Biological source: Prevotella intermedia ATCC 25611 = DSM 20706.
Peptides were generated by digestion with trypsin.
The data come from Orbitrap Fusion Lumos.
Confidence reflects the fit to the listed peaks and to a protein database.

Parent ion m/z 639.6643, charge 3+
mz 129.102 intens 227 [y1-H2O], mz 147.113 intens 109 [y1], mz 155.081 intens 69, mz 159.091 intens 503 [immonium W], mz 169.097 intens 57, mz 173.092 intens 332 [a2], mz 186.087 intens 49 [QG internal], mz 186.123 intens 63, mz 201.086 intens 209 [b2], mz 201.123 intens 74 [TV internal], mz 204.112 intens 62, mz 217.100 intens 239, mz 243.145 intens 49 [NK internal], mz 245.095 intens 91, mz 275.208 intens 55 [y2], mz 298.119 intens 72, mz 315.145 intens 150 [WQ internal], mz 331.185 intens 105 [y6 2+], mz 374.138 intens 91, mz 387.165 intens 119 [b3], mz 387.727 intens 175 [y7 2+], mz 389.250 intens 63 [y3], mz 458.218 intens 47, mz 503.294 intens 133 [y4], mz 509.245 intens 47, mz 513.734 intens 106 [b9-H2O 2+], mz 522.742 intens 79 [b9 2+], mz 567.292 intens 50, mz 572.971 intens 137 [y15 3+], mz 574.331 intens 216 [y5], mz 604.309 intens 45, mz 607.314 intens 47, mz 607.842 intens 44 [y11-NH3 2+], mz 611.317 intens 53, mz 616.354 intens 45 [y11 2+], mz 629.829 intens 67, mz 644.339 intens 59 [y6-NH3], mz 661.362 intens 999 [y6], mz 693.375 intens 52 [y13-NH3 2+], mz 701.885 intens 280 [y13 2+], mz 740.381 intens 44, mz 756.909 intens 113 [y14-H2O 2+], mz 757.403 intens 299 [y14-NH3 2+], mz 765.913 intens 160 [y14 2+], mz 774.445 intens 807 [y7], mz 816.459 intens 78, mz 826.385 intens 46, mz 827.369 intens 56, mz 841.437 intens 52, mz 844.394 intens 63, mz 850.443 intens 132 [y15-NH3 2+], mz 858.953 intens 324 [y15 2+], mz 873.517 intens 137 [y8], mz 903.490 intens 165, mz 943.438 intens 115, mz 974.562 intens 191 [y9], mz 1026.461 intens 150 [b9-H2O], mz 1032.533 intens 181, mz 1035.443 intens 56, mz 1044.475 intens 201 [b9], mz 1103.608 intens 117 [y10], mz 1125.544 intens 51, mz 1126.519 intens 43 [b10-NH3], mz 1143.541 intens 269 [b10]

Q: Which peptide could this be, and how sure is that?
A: AEWQGNKETVLSANNKK
Confidence: very high, 99%